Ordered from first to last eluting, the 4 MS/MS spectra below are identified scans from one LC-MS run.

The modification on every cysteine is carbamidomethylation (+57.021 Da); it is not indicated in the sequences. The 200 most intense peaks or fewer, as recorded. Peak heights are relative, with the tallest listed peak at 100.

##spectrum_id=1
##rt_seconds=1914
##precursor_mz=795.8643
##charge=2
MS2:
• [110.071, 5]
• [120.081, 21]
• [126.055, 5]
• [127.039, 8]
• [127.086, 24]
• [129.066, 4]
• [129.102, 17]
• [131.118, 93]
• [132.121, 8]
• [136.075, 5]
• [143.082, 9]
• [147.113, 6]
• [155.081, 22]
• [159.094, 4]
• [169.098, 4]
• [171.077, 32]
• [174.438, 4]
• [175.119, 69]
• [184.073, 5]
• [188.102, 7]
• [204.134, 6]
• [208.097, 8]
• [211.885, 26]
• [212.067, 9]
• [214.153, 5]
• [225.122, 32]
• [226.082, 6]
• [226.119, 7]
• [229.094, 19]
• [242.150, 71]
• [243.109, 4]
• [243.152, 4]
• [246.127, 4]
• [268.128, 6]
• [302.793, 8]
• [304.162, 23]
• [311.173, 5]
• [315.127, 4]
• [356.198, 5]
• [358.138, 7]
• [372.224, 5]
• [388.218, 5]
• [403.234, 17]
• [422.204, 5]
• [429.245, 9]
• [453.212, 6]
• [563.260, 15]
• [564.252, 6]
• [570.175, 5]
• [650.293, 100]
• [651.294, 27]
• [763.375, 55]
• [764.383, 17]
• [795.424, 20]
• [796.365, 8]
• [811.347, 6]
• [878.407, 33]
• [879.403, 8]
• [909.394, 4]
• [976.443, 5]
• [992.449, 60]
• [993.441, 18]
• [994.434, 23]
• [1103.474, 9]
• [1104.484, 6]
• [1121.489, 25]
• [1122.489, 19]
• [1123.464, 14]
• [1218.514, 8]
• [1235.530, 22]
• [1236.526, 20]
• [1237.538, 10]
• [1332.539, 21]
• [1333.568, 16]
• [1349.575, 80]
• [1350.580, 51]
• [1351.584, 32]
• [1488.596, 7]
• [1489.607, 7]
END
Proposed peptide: LQNNENN[+0.9840]ISCVER
Match probability: 0.98
Share of listed intensity explained: 62%; Cleavages seen: 11 of 12
Assignments: y1 (175.119), y2 (304.162), y3 (403.234), y4 (563.260), y5 (650.293), y6 (763.375), y7 (878.407), y8 (992.449), y9 (1121.489), y10 (1235.530), y11 (1349.575), b2 (242.150), y9-H2O (1103.474), y10-NH3 (1218.514), y11-NH3 (1332.539), b2-NH3 (225.122), b4-NH3 (453.212), a2 (214.153), int(NN) (229.094), int(QN) (243.109), int(NNE) (358.138), b2 13C (243.152), y5 13C (651.294), y6 13C (764.383), y7 13C (879.403), y9-H2O 13C (1104.484), y9 13C (1122.489), y10 13C (1236.526), y10 13C2 (1237.538), y11 13C (1350.580), y11 13C2 (1351.584)

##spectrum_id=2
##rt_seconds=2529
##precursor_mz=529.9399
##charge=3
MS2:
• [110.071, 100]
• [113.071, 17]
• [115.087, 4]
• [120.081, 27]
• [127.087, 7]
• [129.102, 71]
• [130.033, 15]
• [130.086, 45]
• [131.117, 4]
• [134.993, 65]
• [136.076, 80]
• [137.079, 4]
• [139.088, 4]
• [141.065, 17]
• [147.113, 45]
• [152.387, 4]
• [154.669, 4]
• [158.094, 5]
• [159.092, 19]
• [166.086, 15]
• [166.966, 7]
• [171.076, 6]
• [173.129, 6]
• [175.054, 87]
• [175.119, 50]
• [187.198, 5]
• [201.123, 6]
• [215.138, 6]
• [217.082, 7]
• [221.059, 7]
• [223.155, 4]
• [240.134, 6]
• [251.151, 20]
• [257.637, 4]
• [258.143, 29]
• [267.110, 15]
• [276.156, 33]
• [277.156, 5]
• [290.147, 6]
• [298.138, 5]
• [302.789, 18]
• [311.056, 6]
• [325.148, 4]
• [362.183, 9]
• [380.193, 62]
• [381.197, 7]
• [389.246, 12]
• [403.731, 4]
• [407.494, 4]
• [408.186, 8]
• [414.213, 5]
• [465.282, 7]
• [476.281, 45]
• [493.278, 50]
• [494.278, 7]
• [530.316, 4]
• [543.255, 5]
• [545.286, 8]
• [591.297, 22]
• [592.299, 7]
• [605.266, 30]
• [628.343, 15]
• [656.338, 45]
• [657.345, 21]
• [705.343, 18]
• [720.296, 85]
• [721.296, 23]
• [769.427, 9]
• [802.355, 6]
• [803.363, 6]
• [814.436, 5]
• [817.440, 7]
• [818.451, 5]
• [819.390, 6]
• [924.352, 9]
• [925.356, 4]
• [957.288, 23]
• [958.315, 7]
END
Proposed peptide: LEHLYLNNN[+0.9840]SIEK
Match probability: 0.95
Share of listed intensity explained: 52%; Cleavages seen: 8 of 12
Assignments: y1 (147.113), y2 (276.156), y5 (591.297), y6 (705.343), y7 (819.390), b3 (380.193), b4 (493.278), b5 (656.338), b6 (769.427), y1-H2O (129.102), y1-NH3 (130.086), y2-H2O (258.143), y7-NH3 (802.355), b3-H2O (362.183), a2 (215.138), a4 (465.282), a5 (628.343), int(SI-CO) (173.129), int(SI) (201.123), int(HL-CO) (223.155), int(HL) (251.151), int(EH) (267.110), int(LY) (277.156), int(HLY) (414.213), int(EHLY) (543.255), Imm-H (110.071), Imm-Y (136.076), Imm-Y 13C (137.079), b3 13C (381.197), b4 13C (494.278), y5 13C (592.299), b5 13C (657.345), y7-NH3 13C (803.363)

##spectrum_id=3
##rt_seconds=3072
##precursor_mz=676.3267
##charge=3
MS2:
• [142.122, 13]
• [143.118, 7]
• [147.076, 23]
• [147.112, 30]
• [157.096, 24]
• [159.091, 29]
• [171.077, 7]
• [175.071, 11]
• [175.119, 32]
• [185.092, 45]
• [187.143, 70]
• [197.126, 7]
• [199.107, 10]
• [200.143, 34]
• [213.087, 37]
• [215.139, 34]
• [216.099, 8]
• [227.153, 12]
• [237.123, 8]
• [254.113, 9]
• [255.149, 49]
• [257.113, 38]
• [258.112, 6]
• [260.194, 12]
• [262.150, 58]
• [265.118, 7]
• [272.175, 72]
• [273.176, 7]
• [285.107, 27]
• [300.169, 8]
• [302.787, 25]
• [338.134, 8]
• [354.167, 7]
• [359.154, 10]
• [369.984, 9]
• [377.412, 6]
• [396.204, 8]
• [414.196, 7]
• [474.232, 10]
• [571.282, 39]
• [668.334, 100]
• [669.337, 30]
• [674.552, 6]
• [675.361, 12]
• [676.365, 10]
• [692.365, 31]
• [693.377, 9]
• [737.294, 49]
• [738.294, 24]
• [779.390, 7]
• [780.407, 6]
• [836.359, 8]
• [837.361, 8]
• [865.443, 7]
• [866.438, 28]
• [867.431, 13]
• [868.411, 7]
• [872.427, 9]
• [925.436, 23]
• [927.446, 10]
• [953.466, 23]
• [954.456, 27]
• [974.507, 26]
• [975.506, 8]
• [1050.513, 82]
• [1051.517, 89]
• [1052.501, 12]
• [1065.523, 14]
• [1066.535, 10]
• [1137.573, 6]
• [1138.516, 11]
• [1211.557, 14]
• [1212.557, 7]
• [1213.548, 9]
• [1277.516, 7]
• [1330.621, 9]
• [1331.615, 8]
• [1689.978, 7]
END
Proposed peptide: TLYRFEN[+0.9840]QTGFPPPDSR via the M+1 peak
Match probability: 0.90
Share of listed intensity explained: 28%; Cleavages seen: 9 of 16
Assignments: y1 (175.119), y2 (262.150), y4 (474.232), y5 (571.282), y6 (668.334), y8 (872.427), b2 (215.139), b7 (925.436), b10 (1211.557), y16-NH3(2+) (954.456), b2-H2O (197.126), a2 (187.143), y6 13C (669.337), b10 13C (1212.557)

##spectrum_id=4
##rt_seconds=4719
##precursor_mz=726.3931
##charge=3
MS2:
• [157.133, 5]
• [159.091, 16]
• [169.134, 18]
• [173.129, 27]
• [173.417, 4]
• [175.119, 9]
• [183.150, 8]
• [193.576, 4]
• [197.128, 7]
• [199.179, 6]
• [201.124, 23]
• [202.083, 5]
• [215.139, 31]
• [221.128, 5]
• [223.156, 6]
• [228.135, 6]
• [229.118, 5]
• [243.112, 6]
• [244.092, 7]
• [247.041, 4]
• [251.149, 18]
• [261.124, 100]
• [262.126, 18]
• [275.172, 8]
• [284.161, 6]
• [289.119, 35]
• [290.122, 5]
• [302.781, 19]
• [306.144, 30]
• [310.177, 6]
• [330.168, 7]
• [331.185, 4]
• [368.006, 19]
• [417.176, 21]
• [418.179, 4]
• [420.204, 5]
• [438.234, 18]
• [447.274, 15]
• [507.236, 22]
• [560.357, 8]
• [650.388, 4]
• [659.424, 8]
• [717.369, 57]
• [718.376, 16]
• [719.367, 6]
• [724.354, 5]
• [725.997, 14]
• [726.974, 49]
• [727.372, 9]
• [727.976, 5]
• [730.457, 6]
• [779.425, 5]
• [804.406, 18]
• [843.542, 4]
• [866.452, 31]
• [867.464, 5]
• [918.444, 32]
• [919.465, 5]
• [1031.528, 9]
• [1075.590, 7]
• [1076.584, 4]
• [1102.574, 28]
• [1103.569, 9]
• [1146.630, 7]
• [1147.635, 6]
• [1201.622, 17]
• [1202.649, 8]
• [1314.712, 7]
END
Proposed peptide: [+26.0157]-DFQPVLHLVALNSPLSGGMR
Match probability: 0.85
Share of listed intensity explained: 61%; Cleavages seen: 13 of 19
Assignments: y1 (175.119), y4 (420.204), y5 (507.236), y7 (717.369), y8 (804.406), y9 (918.444), y10 (1031.528), y11 (1102.574), y12 (1201.622), y13 (1314.712), b2 (289.119), b3 (417.176), b9 (1075.590), b10 (1146.630), b14(2+) (779.425), a2 (261.124), int(PV-CO) (169.134), int(LS-CO) (173.129), int(PV) (197.128), int(LS) (201.124), int(NS) (202.083), int(LH-CO) (223.156), int(LN) (228.135), int(LH) (251.149), int(PVLH) (447.274), int(PVLHL) (560.357), int(PVLHLV) (659.424), a2 13C (262.126), b2 13C (290.122), b3 13C (418.179), y7 13C (718.376), b9 13C (1076.584), y11 13C (1103.569), b10 13C (1147.635)

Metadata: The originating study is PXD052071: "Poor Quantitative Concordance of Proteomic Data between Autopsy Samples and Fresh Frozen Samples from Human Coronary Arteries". Source organism: Homo sapiens. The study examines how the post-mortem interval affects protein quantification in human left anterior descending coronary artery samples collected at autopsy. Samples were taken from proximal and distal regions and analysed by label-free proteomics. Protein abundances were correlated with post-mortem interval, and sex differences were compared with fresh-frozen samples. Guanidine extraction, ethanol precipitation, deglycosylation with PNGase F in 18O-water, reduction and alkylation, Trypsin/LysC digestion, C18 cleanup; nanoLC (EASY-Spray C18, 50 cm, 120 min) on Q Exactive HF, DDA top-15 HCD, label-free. Recorded for this sample: material: left anterior descending coronary artery, proximal segment. The digestion used trypsin. Peptides were fragmented with HCD and the spectra were recorded on Q Exactive HF.